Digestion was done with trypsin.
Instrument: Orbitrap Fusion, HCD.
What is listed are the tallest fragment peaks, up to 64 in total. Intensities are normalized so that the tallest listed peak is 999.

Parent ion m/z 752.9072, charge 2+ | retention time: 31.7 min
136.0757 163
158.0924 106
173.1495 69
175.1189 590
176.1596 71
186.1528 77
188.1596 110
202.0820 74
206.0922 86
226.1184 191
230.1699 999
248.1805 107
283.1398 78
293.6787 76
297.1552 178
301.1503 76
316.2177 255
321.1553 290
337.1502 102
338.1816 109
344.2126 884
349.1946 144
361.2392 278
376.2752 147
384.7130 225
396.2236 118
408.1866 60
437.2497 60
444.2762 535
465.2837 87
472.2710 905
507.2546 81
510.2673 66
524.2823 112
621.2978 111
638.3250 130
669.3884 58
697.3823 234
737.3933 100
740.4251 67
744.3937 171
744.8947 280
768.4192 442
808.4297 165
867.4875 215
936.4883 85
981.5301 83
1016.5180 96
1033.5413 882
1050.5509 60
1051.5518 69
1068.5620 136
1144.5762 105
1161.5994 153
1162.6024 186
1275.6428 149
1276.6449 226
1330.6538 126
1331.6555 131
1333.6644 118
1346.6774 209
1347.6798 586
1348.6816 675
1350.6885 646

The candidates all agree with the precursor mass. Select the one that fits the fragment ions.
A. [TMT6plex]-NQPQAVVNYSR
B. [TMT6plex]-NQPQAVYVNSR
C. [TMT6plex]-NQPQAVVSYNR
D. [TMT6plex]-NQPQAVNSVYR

D
Counting the matched b and y ions gives 12 for A, 12 for B, 12 for C and 17 for D.

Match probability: 0.99
Annotated peaks: y1 = 175.1189, y2 = 338.1816, y3 = 437.2497, y4 = 524.2823, y5 = 638.3250, y6 = 737.3933, y7 = 808.4297, y8 = 936.4883, y9 = 1033.5413, y10 = 1161.5994, b1 = 344.2126, b2 = 472.2710, b4 = 697.3823, b5 = 768.4192, b6 = 867.4875, b7 = 981.5301, b8 = 1068.5620, y1-NH3 = 158.0924, y2-NH3 = 321.1553, y4-NH3 = 507.2546, y5-NH3 = 621.2978, y9-NH3 = 1016.5180, y10-NH3 = 1144.5762, b8-H2O = 1050.5509, a1 = 316.2177, a2 = 444.2762, a4 = 669.3884, a5 = 740.4251, precursor-NH3²⁺ = 744.3937, internal NS = 202.0820, internal QP = 226.1184, internal VNS-H2O = 283.1398, internal PQA = 297.1552, internal VNS = 301.1503, internal PQAV = 396.2236, internal PQAVN = 510.2673, Imm-Y = 136.0757, cleaved tag = 230.1699, precursor-NH3²⁺ 13C = 744.8947, b8-H2O 13C = 1051.5518, y10 13C = 1162.6024